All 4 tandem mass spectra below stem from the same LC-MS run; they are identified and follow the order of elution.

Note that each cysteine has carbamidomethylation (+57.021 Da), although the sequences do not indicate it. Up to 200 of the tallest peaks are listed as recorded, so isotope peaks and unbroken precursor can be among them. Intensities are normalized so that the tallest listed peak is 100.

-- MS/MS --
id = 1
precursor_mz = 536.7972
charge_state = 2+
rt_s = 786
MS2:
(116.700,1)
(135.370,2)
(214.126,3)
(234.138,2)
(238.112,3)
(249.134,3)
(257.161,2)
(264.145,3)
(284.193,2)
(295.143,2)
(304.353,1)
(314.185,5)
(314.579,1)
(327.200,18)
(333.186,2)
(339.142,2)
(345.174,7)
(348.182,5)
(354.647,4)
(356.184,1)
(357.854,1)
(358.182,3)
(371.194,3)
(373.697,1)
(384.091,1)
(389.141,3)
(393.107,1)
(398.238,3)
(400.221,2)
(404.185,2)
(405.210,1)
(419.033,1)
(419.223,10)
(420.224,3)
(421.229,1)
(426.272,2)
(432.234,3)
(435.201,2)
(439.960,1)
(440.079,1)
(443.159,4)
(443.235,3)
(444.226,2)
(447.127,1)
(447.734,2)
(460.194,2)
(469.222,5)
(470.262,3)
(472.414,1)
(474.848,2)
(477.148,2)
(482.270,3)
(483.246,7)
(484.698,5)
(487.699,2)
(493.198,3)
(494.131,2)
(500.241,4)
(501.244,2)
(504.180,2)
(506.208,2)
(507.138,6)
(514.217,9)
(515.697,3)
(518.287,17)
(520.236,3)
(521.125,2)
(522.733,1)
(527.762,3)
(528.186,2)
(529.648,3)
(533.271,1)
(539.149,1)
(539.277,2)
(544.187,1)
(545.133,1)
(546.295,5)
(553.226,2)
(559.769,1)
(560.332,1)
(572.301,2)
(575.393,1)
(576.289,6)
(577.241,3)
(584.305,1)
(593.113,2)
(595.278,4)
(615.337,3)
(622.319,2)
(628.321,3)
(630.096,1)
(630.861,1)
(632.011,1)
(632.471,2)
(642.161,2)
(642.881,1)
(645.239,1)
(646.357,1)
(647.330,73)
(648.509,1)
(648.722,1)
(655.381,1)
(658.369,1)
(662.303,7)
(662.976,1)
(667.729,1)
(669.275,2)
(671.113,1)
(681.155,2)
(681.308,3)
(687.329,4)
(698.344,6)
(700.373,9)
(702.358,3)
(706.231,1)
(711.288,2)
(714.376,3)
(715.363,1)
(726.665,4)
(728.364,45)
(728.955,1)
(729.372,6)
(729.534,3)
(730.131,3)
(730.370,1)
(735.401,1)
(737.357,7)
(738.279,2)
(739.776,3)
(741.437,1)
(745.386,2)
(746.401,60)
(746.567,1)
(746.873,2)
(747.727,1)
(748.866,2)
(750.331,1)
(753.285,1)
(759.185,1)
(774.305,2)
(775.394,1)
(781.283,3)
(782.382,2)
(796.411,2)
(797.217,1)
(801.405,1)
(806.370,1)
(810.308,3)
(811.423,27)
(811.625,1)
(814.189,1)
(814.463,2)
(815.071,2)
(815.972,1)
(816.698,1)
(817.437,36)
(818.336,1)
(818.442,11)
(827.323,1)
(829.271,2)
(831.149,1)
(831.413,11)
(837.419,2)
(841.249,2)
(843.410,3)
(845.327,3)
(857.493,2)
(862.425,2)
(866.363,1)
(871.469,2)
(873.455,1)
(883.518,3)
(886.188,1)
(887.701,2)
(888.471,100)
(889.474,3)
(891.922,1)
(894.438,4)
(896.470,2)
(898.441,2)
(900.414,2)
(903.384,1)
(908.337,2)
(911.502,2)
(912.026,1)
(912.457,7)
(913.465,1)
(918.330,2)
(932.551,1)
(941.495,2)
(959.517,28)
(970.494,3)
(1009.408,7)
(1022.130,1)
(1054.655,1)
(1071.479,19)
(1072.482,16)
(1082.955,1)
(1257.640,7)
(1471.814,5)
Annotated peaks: b4 (327.200), y3 (348.182), y7^2 (373.697), y8-18^2 (400.221), y4 (419.223), y4 isotope (420.224), y4 2nd isotope (421.229), b5 (426.272), y5 (518.287), y6 (647.330), y7 (746.401), y8 (817.437), y8 isotope (818.442), y9 (888.471), y9 isotope (889.474), y10-18 (941.495), y10 (959.517)
Call: LAAAVEVANSK (99%)
Error: -11.7 ppm
Protein match: Uncharacterized protein (PDIGIT_LOCUS14485, A0A9W4UT07)
Protein's organism: Periconia digitata

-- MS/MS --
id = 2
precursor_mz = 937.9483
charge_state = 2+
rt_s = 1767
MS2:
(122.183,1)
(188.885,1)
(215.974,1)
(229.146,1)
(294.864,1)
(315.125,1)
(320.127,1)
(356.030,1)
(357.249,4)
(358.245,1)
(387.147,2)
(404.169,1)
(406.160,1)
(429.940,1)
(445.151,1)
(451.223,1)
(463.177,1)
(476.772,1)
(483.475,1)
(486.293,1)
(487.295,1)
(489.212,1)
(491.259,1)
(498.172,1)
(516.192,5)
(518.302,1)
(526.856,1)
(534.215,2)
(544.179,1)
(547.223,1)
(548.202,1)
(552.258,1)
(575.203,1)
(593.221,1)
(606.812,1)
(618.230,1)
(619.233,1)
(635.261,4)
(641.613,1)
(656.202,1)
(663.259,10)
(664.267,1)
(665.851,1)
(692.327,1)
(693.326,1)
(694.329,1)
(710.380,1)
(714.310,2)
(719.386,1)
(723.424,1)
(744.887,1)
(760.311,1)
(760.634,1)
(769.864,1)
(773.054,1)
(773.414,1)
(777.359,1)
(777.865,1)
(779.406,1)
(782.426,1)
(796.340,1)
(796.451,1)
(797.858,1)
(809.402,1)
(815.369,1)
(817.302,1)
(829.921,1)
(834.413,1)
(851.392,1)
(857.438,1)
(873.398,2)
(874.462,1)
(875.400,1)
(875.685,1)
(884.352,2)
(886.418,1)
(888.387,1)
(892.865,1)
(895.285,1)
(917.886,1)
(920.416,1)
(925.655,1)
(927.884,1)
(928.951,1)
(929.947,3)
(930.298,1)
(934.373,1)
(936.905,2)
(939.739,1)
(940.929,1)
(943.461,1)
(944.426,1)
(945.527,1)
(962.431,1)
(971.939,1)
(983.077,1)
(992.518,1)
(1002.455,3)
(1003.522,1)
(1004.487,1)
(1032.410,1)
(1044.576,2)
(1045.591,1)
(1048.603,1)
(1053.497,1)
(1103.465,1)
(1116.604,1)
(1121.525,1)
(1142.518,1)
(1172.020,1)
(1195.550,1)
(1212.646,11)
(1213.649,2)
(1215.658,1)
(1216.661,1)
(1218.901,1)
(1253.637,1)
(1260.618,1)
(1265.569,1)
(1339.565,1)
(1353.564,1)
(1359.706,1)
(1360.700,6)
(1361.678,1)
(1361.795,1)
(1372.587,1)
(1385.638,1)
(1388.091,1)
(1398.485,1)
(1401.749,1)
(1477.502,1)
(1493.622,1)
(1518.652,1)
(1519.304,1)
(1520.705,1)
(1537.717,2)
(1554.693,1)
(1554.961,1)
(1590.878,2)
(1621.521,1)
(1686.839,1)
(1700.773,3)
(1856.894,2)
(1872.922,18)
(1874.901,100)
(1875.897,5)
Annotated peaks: y3 (357.249), b4 (387.147), y4 (486.293), y4 isotope (487.295), b5 (516.192), b6 (663.259), b6 isotope (664.267), y13^2 (744.887), b7 (760.311), y14^2 (809.402), b8 (873.398), prec-18^2 (928.951), b9 (1002.455), y11 (1212.646), y11 isotope (1213.649), y12 (1359.706), b13-17 (1372.587), b14 (1518.652), prec (1874.901), prec isotope (1875.897)
Call: AEGEEFPLETNTAEPIK (90%)
Error: -6.7 ppm
Protein match: DUF221-domain-containing protein (PDIGIT_LOCUS5722, A0A9W4XTW9)
Protein's organism: Periconia digitata

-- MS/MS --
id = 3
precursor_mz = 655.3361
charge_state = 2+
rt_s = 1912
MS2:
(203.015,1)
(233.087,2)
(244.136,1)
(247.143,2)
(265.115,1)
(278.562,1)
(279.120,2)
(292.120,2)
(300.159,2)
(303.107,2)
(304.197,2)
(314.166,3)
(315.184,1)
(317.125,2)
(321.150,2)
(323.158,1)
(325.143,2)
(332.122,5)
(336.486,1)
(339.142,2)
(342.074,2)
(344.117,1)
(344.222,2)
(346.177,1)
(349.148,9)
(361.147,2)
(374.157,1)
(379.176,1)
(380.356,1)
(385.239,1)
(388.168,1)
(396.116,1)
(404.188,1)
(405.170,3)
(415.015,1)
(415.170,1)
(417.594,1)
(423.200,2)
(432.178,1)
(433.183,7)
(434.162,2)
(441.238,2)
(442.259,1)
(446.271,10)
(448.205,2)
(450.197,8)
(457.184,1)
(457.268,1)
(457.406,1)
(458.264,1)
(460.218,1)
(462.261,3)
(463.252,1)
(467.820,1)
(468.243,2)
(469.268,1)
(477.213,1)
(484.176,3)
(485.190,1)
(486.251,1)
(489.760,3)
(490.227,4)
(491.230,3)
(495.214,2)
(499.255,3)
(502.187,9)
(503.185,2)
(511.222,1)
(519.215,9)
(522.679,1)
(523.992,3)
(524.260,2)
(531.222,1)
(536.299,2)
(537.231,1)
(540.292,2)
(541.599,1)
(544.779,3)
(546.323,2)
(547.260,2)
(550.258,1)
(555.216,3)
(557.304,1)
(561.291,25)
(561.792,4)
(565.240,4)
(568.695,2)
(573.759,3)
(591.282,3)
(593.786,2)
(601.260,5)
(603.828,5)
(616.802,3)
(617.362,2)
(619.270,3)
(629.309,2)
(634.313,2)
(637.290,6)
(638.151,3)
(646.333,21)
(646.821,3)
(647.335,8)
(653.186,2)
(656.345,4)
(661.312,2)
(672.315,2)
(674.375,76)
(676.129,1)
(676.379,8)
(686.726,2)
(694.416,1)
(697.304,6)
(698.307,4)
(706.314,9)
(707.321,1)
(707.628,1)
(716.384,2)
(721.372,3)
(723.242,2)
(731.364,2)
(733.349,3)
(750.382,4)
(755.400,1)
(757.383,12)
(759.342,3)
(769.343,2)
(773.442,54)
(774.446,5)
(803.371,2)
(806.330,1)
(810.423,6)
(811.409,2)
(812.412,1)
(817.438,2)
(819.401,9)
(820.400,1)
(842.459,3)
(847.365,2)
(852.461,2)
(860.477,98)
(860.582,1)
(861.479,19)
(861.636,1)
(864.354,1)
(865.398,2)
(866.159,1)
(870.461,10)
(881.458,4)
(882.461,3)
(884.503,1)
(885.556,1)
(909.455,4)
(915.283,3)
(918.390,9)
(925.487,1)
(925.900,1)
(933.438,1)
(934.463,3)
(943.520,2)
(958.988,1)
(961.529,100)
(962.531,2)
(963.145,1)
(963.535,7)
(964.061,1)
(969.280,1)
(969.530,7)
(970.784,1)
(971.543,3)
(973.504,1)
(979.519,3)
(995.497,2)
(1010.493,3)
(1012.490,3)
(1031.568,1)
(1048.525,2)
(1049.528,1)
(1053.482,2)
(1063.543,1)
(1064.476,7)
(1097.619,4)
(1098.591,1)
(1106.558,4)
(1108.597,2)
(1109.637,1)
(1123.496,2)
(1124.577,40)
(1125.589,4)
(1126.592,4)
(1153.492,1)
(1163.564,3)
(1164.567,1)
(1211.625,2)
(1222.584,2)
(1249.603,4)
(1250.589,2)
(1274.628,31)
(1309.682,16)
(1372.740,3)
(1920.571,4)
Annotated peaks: y2-18 (244.136), int(YT) (265.115), a3 (321.150), b3-17 (332.122), b3 (349.148), b4-18 (432.178), y4 (446.271), b4 (450.197), b5-18 (519.215), b5 (537.231), y5 (561.291), b6-17 (619.270), prec-18^2 (646.333), prec-17^2 (646.821), y6 (674.375), b7-18 (731.364), y7 (773.442), y7 isotope (774.446), y8-18 (842.459), b8-17 (847.365), y8 (860.477), y8 isotope (861.479), y9-18 (943.520), y9 (961.529), y9 isotope (962.531), b10 (1048.525), b10 isotope (1049.528), y10-18 (1106.558), y10 (1124.577), y10 isotope (1125.589), y10 2nd isotope (1126.592)
Call: ANYTSVIDALSR (99%)
Error: -7.4 ppm
Protein match: Mitochondrial 2-oxoglutarate/malate carrier protein (PDIGIT_LOCUS5249, A0A9W4UAR2)
Protein's organism: Periconia digitata

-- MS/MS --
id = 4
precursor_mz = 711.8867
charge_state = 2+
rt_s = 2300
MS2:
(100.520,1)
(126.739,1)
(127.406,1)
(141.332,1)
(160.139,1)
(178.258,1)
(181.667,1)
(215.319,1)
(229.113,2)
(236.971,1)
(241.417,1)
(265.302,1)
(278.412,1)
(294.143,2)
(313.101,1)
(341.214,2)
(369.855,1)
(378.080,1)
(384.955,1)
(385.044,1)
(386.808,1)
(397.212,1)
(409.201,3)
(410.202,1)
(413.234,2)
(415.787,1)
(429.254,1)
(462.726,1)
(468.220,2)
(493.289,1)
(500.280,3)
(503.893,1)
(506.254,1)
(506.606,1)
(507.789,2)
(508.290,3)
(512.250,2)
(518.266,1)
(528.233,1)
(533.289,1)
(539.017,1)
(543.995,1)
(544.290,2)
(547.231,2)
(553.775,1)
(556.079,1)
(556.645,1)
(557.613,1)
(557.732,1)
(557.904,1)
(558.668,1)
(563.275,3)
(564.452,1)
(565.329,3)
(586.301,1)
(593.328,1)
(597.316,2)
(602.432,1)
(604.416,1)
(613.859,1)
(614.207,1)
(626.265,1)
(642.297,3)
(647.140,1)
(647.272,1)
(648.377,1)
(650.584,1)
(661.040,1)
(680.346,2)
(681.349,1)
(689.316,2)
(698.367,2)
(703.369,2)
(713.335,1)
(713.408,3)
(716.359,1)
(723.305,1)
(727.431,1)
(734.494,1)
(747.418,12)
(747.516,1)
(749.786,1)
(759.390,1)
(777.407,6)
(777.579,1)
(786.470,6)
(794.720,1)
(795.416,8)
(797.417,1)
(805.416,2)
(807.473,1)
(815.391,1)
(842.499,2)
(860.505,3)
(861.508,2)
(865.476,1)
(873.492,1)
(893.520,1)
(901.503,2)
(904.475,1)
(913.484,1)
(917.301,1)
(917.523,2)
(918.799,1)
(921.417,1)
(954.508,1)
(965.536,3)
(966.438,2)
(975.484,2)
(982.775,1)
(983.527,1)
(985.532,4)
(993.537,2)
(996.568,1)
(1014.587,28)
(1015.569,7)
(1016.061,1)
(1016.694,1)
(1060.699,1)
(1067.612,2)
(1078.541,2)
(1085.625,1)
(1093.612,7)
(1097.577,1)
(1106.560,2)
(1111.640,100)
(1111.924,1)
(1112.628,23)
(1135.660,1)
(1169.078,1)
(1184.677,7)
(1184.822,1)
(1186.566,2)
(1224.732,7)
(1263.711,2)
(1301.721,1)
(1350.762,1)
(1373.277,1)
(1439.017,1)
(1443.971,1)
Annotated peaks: b3-18 (294.143), b4 (409.201), b4 isotope (410.202), b5 (506.254), y10^2 (507.789), y5 (533.289), b6 (563.275), prec-17^2 (703.369), y7 (747.418), b8-18 (759.390), b8 (777.407), y8-18 (842.499), y8 (860.505), y8 isotope (861.508), y9 (917.523), y10-18 (996.568), y10 (1014.587), y11-18 (1093.612), b11 (1106.560), y11 (1111.640), y12 (1224.732)
Call: (pyro)-QSLPPGLTITDIGK (99%)
Error: -12.5 ppm
Protein match: 60S ribosomal protein L38 (PDIGIT_LOCUS15236, A0A9W4XRX9)
Protein's organism: Periconia digitata

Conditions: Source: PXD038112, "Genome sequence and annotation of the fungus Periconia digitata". Species sampled: Periconia digitata. The sample: strain: Y3 (CNCM I-4278); material: mycelium. The proteins had been digested by trypsin. Acquisition was done on timsTOF Pro.